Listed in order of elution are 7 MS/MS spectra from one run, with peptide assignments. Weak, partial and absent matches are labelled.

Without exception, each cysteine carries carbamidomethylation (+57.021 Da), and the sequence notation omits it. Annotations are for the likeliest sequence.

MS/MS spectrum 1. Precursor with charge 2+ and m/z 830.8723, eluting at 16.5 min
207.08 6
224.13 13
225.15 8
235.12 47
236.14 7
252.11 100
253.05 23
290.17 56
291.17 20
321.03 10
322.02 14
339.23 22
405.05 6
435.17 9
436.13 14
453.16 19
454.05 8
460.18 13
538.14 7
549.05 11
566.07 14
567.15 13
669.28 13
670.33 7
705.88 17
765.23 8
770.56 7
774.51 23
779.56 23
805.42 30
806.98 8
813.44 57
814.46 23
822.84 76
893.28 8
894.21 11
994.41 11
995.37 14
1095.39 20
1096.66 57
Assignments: y2 (290.17); y3 (405.05); y5 (669.28); y7 (893.28); y8 (994.41); y9 (1095.39); b2 (252.11); b3 (339.23); b4 (453.16); b2-NH3 (235.12); b3-H2O (321.03); b3-NH3 (322.02); b4-H2O (435.17); b4-NH3 (436.13); a2 (224.13); precursor-NH3 2+ (822.84); y5 M+1 (670.33)
Interpretation: NHSNITTSHTYDDR (prob. 0.99)
PTMs: none; Formula: C67H101N23O27; Source protein: Biotin synthase (bioB, P53557); Taxon: Bacillus subtilis

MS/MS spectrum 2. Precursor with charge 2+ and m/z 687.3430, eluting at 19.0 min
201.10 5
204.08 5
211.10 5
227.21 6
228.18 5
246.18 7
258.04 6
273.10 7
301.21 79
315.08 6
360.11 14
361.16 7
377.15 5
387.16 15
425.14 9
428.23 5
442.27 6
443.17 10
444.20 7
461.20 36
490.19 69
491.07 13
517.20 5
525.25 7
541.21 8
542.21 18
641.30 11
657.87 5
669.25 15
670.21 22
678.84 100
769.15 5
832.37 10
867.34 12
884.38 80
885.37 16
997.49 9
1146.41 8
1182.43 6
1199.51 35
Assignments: y3 (377.15); y4 (490.19); y7 (832.37); y10 (1146.41); b5 (542.21); b6 (641.30); b8 (884.38); b8 2+ (443.17); b9 (997.49); b11 (1199.51); y2-NH3 (273.10); y3-NH3 (360.11); b2-NH3 (211.10); b5-NH3 (525.25); b8-NH3 (867.34); b11-NH3 (1182.43); precursor-H2O 2+ (678.84); y4 M+1 (491.07); b8 M+1 (885.37)
Interpretation: RAGQEVQDISDR (prob. 0.99)
PTMs: none; Formula: C54H92N20O22; Source protein: Guanosine import ATP-binding protein NupO (nupO, O05253); Taxon: Bacillus subtilis

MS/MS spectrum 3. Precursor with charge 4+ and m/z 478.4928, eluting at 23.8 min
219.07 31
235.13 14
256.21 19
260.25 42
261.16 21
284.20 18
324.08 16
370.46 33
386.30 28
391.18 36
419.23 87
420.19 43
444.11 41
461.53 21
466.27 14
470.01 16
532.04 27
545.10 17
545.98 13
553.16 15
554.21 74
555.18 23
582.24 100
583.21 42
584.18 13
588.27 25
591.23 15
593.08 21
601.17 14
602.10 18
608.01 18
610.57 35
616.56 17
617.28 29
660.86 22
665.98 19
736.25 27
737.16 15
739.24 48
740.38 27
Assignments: y2 (284.20); y7 (739.24); y10 2+ (532.04); y11 2+ (588.27); y12 2+ (617.28); y13 3+ (444.11); b2 (256.21); b3 (419.23); b4 (582.24); b6 (736.25); a3 (391.18); b4 M+1 (583.21); b6 M+1 (737.16); y7 M+1 (740.38)
Interpretation: RVYYPGLADHPGAETHK (prob. 0.99)
PTMs: none; Formula: C86H127N25O25; Source protein: Cystathionine beta-lyase MetC (metC, O31632); Taxon: Bacillus subtilis

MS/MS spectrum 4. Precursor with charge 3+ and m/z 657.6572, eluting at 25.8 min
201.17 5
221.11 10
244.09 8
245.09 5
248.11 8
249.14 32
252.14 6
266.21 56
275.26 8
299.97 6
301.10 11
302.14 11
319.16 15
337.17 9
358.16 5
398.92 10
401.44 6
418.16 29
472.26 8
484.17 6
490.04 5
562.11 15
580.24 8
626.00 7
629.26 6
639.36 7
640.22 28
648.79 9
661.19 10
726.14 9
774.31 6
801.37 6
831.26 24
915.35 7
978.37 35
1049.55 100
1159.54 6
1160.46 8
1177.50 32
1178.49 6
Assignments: y6 (629.26); y7 (726.14); b9 (801.37); b11 2+ (472.26); b13 2+ (580.24)
Interpretation: ANSAIEGSAAANTSPSVGPNR (prob. 0.60)

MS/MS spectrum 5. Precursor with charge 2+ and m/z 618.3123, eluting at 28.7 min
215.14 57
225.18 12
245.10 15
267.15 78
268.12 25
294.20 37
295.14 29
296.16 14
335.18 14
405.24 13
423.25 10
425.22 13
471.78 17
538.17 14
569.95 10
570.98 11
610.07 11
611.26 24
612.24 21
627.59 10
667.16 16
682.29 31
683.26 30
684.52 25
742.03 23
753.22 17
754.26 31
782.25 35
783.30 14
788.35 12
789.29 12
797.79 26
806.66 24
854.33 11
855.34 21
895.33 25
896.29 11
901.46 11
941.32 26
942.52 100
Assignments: y3 (425.22); y5 (611.26); y6 (682.29); y7 (753.22); y8 (854.33); y9 (941.32); a2 (267.15)
Interpretation: FFSTAAGEHLR (prob. 0.99)
PTMs: none; Formula: C56H82N16O16; Source protein: AB hydrolase superfamily protein YdjP (ydjP, O34592); Taxon: Bacillus subtilis

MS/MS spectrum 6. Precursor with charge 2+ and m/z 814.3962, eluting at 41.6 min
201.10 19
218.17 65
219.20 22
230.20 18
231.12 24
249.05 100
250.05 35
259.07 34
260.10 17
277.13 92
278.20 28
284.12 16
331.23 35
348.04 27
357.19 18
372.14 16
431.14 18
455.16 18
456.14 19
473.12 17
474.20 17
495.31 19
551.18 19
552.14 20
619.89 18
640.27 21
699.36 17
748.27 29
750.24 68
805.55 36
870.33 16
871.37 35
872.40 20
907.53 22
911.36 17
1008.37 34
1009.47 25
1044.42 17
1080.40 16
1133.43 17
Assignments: y5 (640.27); y10 (1080.40); b2 (277.13); b3 (348.04); y4-H2O (551.18); y4-NH3 (552.14); b2-H2O (259.07); b4-H2O (431.14); a2 (249.05); precursor-H2O 2+ (805.55)
Interpretation: M(ox)EATVNAAALAQMYK (prob. 0.90)
PTMs: oxidation on M1; Formula: C69H114N18O23S2; Source protein: Probable phosphate butyryltransferase (yqiS, P54530); Taxon: Bacillus subtilis

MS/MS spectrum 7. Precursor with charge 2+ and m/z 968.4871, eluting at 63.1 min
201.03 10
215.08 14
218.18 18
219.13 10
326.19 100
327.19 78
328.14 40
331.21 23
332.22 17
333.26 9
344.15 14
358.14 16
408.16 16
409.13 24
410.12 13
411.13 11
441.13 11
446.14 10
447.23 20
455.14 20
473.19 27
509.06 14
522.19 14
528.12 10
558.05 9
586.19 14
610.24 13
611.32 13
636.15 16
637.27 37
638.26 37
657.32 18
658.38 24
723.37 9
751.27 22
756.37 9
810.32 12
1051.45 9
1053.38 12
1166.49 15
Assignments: y4 (509.06); y5 (610.24); y6 (723.37); y7 (810.32); y9 (1051.45); y10 (1166.49); b3 (358.14); b4 (473.19); b5 (586.19); b4-H2O (455.14); a2 (215.08)
Interpretation: EIDDILADLQSLTSQM(ox)K (prob. 0.99)
PTMs: oxidation on M16; Formula: C81H138N20O32S; Source protein: Chromosome-anchoring protein RacA (racA, P45870); Taxon: Bacillus subtilis

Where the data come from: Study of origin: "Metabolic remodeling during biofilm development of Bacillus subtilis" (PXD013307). The sample was sourced from Bacillus subtilis subsp. subtilis NCIB 3610 = ATCC 6051 = DSM 10. Experimental condition: strain: NCIB 3610; material: pellicle biofilm cells; time: 32 h. Digested with trypsin. The data were collected using HCD fragmentation. The fragment scans are low resolution (about ±0.5 m/z).